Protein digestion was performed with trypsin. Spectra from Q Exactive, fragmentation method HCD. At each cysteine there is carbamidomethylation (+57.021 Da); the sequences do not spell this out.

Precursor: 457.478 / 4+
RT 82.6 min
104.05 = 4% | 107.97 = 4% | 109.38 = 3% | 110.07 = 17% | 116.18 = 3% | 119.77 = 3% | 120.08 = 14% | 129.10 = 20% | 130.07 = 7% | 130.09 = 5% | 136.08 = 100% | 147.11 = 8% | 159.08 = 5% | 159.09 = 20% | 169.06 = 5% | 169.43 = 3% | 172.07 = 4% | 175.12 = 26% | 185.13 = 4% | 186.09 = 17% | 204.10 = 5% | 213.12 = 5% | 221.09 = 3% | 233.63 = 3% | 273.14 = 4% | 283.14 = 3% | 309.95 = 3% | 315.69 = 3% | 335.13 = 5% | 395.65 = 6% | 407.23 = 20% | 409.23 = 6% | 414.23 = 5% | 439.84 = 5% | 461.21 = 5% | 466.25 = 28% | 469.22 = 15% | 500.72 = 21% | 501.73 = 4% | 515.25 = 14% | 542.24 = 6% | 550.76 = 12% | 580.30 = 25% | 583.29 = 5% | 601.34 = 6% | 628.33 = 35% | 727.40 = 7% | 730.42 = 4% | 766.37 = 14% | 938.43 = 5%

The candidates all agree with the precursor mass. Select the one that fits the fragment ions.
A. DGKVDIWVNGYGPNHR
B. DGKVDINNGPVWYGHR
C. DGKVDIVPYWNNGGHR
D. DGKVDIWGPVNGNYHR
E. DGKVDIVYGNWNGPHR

E - DGKVDIVYGNWNGPHR. Count the b and y ions that match: 4 for A, 3 for B, 5 for C, 3 for D and 10 for E.

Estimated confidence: confident
Assignments: 110.07 -> immonium H | 136.08 -> immonium Y | 159.09 -> immonium W | 172.07 -> internal GN | 175.12 -> y1 | 221.09 -> internal YG | 233.63 -> y4++ | 283.14 -> b3-H2O | 335.13 -> internal YGN | 409.23 -> y3 | 466.25 -> y4 | 469.22 -> y8++ | 515.25 -> b5 | 542.24 -> y9-NH3++ | 550.76 -> y9++ | 580.30 -> y5 | 628.33 -> b6 | 727.40 -> b7